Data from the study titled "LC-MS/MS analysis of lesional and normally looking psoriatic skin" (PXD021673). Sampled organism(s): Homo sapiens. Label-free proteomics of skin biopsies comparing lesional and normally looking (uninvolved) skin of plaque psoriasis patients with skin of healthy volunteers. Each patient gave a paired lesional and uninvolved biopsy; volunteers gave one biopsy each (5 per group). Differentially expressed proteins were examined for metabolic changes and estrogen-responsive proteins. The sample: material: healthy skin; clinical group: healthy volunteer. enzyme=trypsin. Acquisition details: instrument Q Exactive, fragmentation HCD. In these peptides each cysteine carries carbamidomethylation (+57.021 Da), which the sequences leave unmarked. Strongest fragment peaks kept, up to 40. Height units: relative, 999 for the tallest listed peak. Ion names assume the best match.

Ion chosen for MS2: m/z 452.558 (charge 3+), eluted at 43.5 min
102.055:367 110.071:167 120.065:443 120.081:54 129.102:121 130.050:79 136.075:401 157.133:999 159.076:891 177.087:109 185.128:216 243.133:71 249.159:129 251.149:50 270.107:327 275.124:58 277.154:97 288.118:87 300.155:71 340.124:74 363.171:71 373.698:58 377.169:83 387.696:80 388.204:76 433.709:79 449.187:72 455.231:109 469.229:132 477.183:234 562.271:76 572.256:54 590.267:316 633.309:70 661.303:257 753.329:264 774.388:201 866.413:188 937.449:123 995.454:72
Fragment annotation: {"y1": 120.07, "y2": 177.09, "b2": 185.13, "b6": 661.30, "b7": 774.39, "b7++": 387.70, "b8": 937.45, "b8++": 469.23, "y1-H2O": 102.06, "y2-H2O": 159.08, "y3-H2O": 288.12, "a2": 157.13, "a6": 633.31, "int LE": 243.13, "int IY-CO": 249.16, "int HI": 251.15, "int HH": 275.12, "int IY": 277.15, "int LEG": 300.16, "int SDH": 340.12, "int SDHH": 477.18, "H immonium": 110.07, "Y immonium": 136.08}
Peptide call: ALSDHHIYLEGT
Reliability: firm, 99%
Next best: n/a
Formula: C60H90N16O20 | Monoisotopic mass: 1354.6517 Da | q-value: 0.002 | From protein: Fructose-bisphosphate aldolase A (ALDOA, P04075) | Neutral mass: 1354.652 Da | Termini: one end was not made by the enzyme